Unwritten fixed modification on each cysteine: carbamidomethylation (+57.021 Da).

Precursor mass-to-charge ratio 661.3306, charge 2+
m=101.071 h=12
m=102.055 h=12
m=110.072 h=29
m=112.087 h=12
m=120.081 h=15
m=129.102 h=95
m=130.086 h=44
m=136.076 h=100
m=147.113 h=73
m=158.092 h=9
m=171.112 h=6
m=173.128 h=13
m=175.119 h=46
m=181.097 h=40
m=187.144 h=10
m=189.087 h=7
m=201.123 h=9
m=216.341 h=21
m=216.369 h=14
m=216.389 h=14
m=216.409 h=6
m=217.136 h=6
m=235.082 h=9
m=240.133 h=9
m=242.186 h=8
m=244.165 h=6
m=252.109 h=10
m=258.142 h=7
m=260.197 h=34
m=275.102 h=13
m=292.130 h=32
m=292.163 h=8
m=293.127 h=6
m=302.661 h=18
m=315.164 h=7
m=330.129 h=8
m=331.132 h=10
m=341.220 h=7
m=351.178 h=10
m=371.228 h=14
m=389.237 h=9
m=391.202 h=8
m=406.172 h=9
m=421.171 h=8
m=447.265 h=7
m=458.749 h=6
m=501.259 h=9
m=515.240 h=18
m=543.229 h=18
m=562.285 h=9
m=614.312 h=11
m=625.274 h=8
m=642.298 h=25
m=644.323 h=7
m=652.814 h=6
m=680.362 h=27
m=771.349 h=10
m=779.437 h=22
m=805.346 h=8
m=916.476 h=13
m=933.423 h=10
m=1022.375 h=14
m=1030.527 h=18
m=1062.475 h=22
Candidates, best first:
1. YQNHVYQELK (confident, 99%)
Modifications: none
Formula: C60H88N16O18
Error: +0.3 ppm
Explained intensity: 64%
Bond coverage: 7 of 9
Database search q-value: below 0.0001
From protein: Endoplasmic reticulum transmembrane protein (EmuJ_000353300, A0A068Y220)
Taxon: Echinococcus multilocularis
Neutral mass: 1320.647 Da
Residues whose order the peaks leave open: Y1-Q2, Y6-Q7
Fragment ions: 101.071: immonium Q; 102.055: immonium E; 110.072: immonium H; 129.102: y1-18; 130.086: y1-17; 136.076: immonium Y; 147.113: y1; 242.186: y2-18; 252.109: NH internal; 260.197: y2; 275.102: b2-17; 292.130: b2; 351.178: NHV internal; 371.228: y3-18; 389.237: y3; 406.172: b3; 421.171: YQE internal; 458.749: y7^2+; 515.240: a4; 543.229: b4; 625.274: b5-17; 642.298: b5; 652.814: p-17^2+; 680.362: y5; 779.437: y6; 916.476: y7; 933.423: b7; 1030.527: y8; 1062.475: b8

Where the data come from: Sample source (organism): Echinococcus multilocularis. Sample details: material: metacestode vesicle tissue; method: nanoLC C18, Q Exactive, data-dependent label-free. Protease for the digest: trypsin. These are HCD spectra.